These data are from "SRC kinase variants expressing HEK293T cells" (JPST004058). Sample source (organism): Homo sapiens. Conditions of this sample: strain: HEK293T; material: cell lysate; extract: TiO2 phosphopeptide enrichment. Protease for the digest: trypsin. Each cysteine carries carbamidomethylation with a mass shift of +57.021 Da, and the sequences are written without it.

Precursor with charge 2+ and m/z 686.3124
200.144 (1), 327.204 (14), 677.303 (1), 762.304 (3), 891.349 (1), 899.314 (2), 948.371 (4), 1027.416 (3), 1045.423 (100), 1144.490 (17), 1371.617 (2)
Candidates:
- NLVPGESVY(ph)GEK - 90%
Mods: phosphorylation on Y9
Elemental formula: C57H91N14O23P
Species: Homo sapiens
Residues the ladder does not order: N1-L2, S7-K12
Assigned peaks: 327.204 b3, 677.303 prec-H2O^2, 762.304 y6, 891.349 y7, 948.371 y8, 1027.416 y9-H2O, 1045.423 y9, 1144.490 y10, 1371.617 prec